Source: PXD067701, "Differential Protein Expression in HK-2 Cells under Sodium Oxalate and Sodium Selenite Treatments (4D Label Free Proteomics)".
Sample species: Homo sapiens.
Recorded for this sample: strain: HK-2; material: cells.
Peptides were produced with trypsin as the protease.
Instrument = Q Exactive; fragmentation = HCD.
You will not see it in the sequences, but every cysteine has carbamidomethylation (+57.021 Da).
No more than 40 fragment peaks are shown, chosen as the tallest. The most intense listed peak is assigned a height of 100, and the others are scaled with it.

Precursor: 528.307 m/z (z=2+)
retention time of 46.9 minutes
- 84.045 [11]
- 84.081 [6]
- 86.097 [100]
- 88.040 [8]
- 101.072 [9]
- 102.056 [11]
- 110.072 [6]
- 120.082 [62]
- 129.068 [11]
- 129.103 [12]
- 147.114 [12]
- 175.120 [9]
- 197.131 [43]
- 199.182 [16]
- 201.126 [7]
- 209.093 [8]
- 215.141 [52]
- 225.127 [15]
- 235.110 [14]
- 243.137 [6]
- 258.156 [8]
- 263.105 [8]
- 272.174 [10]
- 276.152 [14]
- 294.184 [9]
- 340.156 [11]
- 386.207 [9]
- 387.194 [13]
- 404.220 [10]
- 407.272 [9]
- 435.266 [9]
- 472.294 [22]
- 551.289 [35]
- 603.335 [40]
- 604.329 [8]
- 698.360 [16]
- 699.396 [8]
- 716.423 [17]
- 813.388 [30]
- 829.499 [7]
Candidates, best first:
* EPIIMTVPR (99%)
Formula: C47H82N12O13S
Explained intensity: 35%
Peptide ends: one end was not made by the enzyme
Peak identities:
  84.05 immonium E-H2O
  86.10 immonium L/I
  102.06 a1
  175.12 y1
  209.09 b2-H2O
  272.17 y2
  435.27 b4-H2O
  472.29 y4
  603.34 y5
  699.40 y6-NH3
  716.42 y6
  829.50 y7